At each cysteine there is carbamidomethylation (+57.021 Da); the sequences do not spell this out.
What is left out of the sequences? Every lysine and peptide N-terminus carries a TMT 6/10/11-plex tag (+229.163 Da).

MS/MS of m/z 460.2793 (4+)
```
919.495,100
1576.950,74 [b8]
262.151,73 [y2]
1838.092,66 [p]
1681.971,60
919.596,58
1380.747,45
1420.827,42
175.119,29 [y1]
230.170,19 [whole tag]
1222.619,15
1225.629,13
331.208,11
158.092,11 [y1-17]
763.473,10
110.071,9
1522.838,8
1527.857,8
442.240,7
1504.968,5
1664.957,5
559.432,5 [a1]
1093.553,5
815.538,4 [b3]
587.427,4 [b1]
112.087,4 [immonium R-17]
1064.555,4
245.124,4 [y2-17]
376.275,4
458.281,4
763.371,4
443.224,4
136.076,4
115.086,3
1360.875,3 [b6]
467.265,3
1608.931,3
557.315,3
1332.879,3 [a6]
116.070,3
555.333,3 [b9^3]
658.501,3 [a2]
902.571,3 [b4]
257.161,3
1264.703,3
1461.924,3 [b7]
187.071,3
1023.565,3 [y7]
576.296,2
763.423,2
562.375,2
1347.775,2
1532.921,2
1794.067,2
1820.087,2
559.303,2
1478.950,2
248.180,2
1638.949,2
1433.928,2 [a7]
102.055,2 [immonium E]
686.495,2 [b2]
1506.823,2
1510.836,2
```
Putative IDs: {"KVESTKTDSR": "confident"}
Mods: only the fixed ones; Calculated mass: 1837.0878 Da; Intensity explained: 40%; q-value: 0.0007; Protein: Peptidyl-prolyl cis-trans isomerase B (PPIB, P23284); Position in protein: 181-190; Protein's organism: Homo sapiens; Precursor neutral mass: 1837.088 Da; Order taken from the database: T5-K6

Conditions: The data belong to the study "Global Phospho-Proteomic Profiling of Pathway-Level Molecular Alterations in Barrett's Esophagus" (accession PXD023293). The analysed material came from Homo sapiens. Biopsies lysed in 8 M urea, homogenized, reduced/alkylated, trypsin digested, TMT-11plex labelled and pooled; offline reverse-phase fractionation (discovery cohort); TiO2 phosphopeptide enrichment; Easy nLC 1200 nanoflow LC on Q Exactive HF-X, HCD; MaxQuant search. The sample: material: esophageal biopsy; multiplexed: Barrett's esophagus, paired adjacent normal and non-Barrett's control biopsies. Protein digestion was performed with trypsin. Instrument of acquisition: Q Exactive HF-X. The software merged each recognised isotope cluster into one peak at charge 1.